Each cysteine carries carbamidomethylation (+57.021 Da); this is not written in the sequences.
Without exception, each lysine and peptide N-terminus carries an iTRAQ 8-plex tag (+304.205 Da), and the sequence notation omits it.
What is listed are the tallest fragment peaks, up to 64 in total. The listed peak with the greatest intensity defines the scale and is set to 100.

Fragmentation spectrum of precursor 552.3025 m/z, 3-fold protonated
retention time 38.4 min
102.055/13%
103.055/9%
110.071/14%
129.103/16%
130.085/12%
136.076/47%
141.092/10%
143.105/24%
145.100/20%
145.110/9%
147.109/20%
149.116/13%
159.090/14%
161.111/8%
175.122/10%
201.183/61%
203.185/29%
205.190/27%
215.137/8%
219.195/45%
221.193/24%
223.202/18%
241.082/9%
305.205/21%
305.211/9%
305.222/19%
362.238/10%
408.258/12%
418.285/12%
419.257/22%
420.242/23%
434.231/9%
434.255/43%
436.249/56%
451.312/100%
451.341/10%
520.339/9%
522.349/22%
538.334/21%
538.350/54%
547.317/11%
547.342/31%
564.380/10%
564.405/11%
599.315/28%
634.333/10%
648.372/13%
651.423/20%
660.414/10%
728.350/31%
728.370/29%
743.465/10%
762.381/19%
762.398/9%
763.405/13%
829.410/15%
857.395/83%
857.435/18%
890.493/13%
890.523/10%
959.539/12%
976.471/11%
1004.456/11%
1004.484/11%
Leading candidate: MYEEFLSK
Assignment confidence: confident
Calculated mass: 1653.8898 Da | Matched intensity: 36% | Bond coverage: 7 of 7 | Order taken from the database: none
Fragment assignments: 102.055 E immonium, 136.076 Y immonium, 305.211 intact tag, 408.258 a1, 436.249 b1, 451.312 y1, 520.339 y2-H2O, 538.350 y2, 599.315 b2, 651.423 y3, 728.350 b3, 857.395 b4, 976.471 a5, 1004.484 b5

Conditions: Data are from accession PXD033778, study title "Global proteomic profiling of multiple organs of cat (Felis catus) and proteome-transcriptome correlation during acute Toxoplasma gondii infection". Sample origin: Felis catus. Conditions of this sample: time: 7 days post-infection. Enzyme: trypsin. The experiment used TripleTOF 5600 as its mass spectrometer.